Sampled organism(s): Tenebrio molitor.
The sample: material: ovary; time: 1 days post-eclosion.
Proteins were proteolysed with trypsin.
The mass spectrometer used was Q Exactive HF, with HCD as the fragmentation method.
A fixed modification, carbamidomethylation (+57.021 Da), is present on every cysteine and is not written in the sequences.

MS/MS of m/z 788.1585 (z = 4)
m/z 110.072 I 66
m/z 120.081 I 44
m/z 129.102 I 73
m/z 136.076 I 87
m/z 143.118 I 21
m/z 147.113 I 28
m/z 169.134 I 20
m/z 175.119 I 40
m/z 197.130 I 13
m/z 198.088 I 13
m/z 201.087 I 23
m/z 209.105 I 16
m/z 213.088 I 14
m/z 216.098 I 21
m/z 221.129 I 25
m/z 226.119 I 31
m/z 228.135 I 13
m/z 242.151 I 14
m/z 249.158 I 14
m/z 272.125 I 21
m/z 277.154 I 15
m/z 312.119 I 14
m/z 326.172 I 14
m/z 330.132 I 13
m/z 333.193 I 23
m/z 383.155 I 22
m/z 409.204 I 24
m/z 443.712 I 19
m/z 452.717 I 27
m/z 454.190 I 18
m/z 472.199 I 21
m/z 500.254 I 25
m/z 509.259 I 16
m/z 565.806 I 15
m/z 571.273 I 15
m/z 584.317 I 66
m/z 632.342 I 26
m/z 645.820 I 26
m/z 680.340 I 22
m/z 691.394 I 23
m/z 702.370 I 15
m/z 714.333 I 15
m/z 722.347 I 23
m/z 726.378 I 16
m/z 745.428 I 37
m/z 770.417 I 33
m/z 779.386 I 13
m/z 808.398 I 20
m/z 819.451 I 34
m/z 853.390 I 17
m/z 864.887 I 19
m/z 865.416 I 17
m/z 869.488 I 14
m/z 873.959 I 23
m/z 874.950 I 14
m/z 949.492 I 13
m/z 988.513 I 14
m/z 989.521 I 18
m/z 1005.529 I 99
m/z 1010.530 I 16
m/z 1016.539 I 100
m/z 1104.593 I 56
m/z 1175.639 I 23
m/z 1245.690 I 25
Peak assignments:
| m/z | ion |
|---|---|
| 1016.539 | y9 |
| 136.076 | immonium Y |
| 110.072 | immonium H |
| 175.119 | y1 |
| 452.717 | b9 2+ |
| 645.820 | b12 2+ |
| 500.254 | b10-H2O 2+ |
| 409.204 | b8 2+ |
| 873.959 | y15 2+ |
| 680.340 | b7 |
| 808.398 | b15 2+ |
| 443.712 | b9-H2O 2+ |
| 209.105 | b2 |
| 509.259 | b10 2+ |
| 1010.530 | y17 2+ |
| 702.370 | b13 2+ |
| 565.806 | b11 2+ |
| 326.172 | int LPD |
Peptide matches: {"HAESVGVHSLLCLPDLYNKPTNSSELIR": 0.90}
Modified residues: only the fixed ones | Molecular formula: C137H221N39O44S | Monoisotopic mass: 3148.5975 Da | Matched intensity: 33% | Bonds covered: 11 of 27 | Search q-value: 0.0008 | From protein: N-acetylneuraminate lyase (GEV33_004744, A0A8J6LFD9) | Location: 96-123 | Species: Tenebrio molitor | Observed mass: 3148.605 Da